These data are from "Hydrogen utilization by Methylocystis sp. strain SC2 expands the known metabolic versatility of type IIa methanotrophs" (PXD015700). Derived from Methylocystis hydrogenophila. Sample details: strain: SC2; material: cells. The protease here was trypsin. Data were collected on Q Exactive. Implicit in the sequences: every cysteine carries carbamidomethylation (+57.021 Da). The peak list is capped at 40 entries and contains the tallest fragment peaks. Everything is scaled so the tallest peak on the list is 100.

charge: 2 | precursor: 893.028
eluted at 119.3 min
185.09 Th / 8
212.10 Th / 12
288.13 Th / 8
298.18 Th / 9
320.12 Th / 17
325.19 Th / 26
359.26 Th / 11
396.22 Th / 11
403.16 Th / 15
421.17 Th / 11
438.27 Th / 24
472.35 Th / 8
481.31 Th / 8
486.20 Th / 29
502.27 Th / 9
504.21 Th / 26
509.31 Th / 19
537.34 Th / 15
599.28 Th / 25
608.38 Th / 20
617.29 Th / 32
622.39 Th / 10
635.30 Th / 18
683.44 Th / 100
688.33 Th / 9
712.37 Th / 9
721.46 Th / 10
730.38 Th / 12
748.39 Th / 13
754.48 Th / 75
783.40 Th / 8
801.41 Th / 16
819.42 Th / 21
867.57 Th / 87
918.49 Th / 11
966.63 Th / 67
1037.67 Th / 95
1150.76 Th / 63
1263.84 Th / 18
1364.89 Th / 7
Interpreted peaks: 212.10 -> internal PN; 320.12 -> b3+; 325.19 -> internal PNL; 359.26 -> y3+; 396.22 -> internal IAPN; 403.16 -> b4-H2O+; 421.17 -> b4+; 438.27 -> internal PNLL; 472.35 -> y4+; 504.21 -> b5-H2O+; 537.34 -> internal PNLLV; 617.29 -> b6-H2O+; 635.30 -> b6+; 683.44 -> y6+; 730.38 -> b7-H2O+; 748.39 -> b7+; 754.48 -> y7+; 801.41 -> b8-H2O+; 819.42 -> b8+; 867.57 -> y8+; 918.49 -> b9+; 966.63 -> y9+; 1037.67 -> y10+; 1150.76 -> y11+; 1263.84 -> y12+; 1364.89 -> y13+
Call: DGFTTLLAVIAPNLLVK (confidence 99%)
Modified residues: none; Chemical formula: C84H141N19O23; Share of listed intensity explained: 82%; Backbone bonds with an ion: 11 of 16; Neutral mass: 1784.041 Da